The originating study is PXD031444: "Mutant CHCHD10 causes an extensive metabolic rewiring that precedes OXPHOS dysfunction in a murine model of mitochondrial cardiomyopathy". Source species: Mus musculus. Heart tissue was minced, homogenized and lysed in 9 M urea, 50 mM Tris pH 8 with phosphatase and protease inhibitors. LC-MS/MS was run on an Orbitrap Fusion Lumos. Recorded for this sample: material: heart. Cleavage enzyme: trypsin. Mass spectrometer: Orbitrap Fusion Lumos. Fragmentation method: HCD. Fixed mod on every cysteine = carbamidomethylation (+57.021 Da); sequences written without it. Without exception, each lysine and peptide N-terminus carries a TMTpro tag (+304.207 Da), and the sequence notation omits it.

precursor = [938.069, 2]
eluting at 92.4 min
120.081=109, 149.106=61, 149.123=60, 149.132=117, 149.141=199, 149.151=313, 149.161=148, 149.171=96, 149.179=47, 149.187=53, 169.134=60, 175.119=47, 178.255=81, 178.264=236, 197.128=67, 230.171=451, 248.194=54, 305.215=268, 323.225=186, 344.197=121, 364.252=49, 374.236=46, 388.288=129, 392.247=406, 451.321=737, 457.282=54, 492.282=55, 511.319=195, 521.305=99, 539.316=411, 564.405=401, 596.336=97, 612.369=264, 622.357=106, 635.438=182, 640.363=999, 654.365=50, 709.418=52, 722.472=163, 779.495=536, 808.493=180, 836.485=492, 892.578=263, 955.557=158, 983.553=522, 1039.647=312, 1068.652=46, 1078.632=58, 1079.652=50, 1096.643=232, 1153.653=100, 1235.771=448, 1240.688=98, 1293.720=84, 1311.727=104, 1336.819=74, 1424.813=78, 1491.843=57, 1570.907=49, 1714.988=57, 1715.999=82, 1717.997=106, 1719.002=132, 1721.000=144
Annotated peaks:
  451.32 y1
  564.41 y2
  635.44 y3
  722.47 y4
  779.50 y5
  892.58 y6
  1039.65 y7
  1235.77 y9
  1336.82 y10
  392.25 b1
  539.32 b2
  640.36 b3
  836.49 b5
  983.55 b6
  1096.64 b7
  1153.65 b8
  1240.69 b9
  1311.73 b10
  1424.81 b11
  521.31 b2-18
  622.36 b3-18
  1078.63 b7-18
  1293.72 b10-18
  364.25 a1
  511.32 a2
  612.37 a3
  808.49 a5
  955.56 a6
  169.13 internal PV-28
  197.13 internal PV
  344.20 internal PVF
  457.28 internal PVFL
  120.08 F immonium
  305.22 whole tag
Proposed sequence: SFTPVFLGSALK - very high
Elemental formula: C77[13C]14H145N15[15N]4O22
Monoisotopic mass: 1874.1163 Da
Bond coverage: 10 of 11
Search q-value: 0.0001
From protein: Elongation factor G, mitochondrial (Gfm1, Q8K0D5)
Organism: Mus musculus
Measured neutral mass: 1874.123 Da
Residues whose order the peaks leave open: P4-V5